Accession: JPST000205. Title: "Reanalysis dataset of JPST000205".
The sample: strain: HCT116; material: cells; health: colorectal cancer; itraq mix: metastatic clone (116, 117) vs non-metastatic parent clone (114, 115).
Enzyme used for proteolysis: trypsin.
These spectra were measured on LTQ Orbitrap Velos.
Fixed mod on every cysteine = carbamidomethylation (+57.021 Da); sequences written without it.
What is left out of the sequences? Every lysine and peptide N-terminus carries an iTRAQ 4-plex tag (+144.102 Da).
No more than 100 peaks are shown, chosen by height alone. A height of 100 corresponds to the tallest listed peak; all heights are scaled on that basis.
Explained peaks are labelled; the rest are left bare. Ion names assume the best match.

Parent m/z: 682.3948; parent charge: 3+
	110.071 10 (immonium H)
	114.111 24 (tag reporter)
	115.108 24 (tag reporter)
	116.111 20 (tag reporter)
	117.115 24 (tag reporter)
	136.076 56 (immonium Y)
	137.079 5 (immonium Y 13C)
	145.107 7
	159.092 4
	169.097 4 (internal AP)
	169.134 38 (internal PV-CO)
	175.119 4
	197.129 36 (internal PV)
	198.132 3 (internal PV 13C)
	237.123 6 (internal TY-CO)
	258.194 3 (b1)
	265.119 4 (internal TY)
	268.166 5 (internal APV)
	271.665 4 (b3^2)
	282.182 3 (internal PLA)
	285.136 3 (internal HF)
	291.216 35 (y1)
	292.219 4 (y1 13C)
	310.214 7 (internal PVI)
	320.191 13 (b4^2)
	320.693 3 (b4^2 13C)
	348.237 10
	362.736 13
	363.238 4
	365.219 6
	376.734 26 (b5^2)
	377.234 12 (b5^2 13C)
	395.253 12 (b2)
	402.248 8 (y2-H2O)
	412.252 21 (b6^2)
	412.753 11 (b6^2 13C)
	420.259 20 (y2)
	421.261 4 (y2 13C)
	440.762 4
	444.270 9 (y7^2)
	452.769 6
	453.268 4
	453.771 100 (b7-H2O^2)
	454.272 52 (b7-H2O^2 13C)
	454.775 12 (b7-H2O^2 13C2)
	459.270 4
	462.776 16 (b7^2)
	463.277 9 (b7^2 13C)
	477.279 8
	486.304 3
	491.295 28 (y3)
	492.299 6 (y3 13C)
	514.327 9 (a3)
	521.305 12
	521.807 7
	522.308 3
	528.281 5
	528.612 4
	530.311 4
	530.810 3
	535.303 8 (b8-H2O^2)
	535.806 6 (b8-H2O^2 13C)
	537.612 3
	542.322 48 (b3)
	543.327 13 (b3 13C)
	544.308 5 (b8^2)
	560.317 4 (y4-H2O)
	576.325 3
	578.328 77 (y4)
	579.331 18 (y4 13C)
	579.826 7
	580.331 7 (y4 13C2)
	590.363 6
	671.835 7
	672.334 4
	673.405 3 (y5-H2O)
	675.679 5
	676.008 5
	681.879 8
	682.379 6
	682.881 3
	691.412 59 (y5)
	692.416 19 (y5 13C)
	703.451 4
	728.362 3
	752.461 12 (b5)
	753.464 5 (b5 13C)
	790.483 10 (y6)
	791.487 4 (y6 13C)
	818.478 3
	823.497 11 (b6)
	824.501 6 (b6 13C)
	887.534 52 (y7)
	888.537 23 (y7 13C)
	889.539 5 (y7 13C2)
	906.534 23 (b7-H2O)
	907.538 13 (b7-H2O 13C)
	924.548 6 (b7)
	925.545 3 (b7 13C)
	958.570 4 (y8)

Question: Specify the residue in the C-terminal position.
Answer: Lysine (K)

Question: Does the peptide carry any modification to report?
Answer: No.

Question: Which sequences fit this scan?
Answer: IHFPLATYAPVISAEK (very high)

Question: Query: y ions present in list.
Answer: y1, y2, y3, y4, y5, y6, y7 and y8.

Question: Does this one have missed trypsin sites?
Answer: The peptide contains none.